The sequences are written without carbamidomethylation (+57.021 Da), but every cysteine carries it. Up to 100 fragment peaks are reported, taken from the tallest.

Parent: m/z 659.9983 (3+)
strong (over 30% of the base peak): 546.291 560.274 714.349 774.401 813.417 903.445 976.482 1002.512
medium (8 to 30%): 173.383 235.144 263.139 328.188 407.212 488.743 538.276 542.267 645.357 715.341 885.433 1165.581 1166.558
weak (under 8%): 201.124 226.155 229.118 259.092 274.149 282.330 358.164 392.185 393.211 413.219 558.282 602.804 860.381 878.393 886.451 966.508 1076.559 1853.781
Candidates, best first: {"(+26.02)-PTYTAPGVYVEEVPSSQK": 0.30, "something else": 0.70}
Precursor neutral mass: 1976.973 Da
Assignments:
mz,ion
201.124,int VE-CO
229.118,int VE
235.144,int VY-CO
259.092,int EE
263.139,int VY
358.164,int VEE
392.185,int YVE
542.267,b(5)-H2O
546.291,y(5)
560.274,b(5)
645.357,y(6)
714.349,b(7)
774.401,y(7)
813.417,b(8)
885.433,y(8)-H2O
903.445,y(8)
976.482,b(9)
1002.512,y(9)
1165.581,y(10)

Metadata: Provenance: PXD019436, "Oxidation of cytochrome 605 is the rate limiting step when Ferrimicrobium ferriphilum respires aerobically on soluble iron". organism=Ferrimicrobium acidiphilum DSM 19497. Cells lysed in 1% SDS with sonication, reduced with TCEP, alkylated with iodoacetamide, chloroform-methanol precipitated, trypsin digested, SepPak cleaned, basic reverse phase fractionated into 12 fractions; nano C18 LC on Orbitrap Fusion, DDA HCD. Sample conditions: strain: DSM 19497; material: cells. Cleaved with trypsin. Precursors were fragmented using HCD; instrument: Orbitrap Fusion.